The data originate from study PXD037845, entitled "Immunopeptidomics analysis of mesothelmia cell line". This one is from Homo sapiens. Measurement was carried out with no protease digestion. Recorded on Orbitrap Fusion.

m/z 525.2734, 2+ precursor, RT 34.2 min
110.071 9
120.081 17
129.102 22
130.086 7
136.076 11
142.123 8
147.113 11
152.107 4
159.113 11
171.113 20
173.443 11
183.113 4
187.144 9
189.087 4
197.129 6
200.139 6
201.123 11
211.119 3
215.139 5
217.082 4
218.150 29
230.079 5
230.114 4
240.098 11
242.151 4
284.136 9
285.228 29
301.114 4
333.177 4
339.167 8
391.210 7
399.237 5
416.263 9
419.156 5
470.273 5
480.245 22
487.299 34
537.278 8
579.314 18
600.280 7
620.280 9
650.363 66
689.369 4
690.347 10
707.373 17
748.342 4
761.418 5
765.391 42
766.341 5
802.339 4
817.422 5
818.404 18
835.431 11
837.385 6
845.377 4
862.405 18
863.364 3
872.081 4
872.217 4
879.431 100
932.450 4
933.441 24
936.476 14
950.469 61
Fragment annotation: 136.076: imm(Y), 171.113: b2, 230.079: int(ND), 242.151: y2-H2O, 301.114: int(AND), 391.210: int(YAR), 399.237: y3-NH3, 416.263: y3, 470.273: y4-NH3, 487.299: y4, 650.363: y5, 765.391: y6, 862.405: y7-NH3, 879.431: y7, 933.441: y8-NH3, 950.469: y8
Assignment: VANDYARQL 99%
Chemical formula: C45H72N14O15; Calculated mass: 1048.5302 Da; Precursor error: +2.0 ppm; Matched intensity: 49%; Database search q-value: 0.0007; Protein match: Lysosomal alpha-mannosidase (MAN2B1, O00754); Protein's organism: Homo sapiens; Neutral mass: 1048.532 Da; Order taken from the database: R7-L9
Further peaks fit a co-eluting peptide: LTQQVFDAK/2 at m/z 525.29, with 147.113: y1, 215.139: b2, 218.150: y2, 333.177: y3, 480.245: y4, 579.314: y5, 707.373: y6, 835.431: y7, 936.476: y8